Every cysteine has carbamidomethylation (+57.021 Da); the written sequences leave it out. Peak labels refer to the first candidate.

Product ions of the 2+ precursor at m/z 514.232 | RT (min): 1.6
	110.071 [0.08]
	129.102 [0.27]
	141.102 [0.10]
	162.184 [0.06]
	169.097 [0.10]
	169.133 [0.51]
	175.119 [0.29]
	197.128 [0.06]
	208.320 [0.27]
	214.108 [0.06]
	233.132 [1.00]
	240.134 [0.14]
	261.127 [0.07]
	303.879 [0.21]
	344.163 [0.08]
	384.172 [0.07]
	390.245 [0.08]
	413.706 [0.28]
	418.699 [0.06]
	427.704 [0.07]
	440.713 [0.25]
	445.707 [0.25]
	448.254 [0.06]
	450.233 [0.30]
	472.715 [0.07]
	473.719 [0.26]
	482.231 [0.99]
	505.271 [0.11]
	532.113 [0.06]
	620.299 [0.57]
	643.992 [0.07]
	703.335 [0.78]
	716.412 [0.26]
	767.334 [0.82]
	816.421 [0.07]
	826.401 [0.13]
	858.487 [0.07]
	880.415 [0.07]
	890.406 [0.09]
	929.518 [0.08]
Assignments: y1 = 175.119, y3 = 390.245, y4 = 505.271, y5 = 620.299, y6 = 767.334, y6++ = 384.172, y7 = 880.415, y7++ = 440.713, b2 = 261.127, y6-CH4SO = 703.335, y7-CH4SO = 816.421, b2-CH4SO = 197.128, b3-CH4SO = 344.163, a2 = 233.132, parent-CH4SO++ = 482.231
Candidate: M[Oxidation]IM[Oxidation]DDSKR
Match probability: 99%
Chemical formula: C39H70N12O16S2 | Monoisotopic mass: 1026.4474 Da | Matched intensity: 58% | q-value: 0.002 | Organism: Homo sapiens

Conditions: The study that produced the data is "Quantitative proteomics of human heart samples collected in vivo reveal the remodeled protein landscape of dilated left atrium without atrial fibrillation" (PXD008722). The sample material stems from Homo sapiens. Recorded for this sample: material: right atrium biopsy; clinical group: mitral valve regurgitation; fraction: 7. The proteins were cleaved with trypsin. The spectra come from Q Exactive, and fragmentation was by HCD.